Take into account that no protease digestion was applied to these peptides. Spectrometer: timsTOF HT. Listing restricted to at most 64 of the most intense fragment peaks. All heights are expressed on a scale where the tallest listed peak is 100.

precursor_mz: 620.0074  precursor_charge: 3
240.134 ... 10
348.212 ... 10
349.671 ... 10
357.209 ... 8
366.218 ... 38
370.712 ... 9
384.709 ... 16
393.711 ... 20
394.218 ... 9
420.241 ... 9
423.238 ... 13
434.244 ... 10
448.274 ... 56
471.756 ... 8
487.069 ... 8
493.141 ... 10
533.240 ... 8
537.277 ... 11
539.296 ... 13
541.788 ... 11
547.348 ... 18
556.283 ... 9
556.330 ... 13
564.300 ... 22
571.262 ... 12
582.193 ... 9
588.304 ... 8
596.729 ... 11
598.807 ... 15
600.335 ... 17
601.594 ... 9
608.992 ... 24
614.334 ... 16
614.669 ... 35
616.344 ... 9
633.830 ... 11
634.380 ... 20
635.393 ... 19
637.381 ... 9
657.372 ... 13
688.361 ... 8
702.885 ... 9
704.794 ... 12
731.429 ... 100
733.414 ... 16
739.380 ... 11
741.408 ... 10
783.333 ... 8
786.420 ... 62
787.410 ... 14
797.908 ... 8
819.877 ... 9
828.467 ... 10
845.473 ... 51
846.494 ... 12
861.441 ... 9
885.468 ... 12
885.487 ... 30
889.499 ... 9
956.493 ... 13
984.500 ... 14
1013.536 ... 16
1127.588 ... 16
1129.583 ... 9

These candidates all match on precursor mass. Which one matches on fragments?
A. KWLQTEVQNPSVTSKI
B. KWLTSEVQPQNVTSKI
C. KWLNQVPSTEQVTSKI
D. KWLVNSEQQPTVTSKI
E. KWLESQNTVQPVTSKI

It is A, KWLQTEVQNPSVTSKI. Matching b and y ions: 15 for A, 3 for B, 2 for C, 2 for D and 2 for E.

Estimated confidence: 0.99
Assignments: y7-H2O++ 357.21; y7++ 366.22; b6-H2O++ 384.71; b6++ 393.71; y8++ 423.24; b7-H2O++ 434.24; y4 448.27; b4-NH3 539.30; y5 547.35; b4 556.33; b9++ 564.30; internal PSVTSK 600.34; prec-NH3+++ 614.33; y6 634.38; b5 657.37; y7 731.43; b6 786.42; y8 845.47; b7 885.49; y9-NH3 956.49; b8 1013.54; b9 1127.59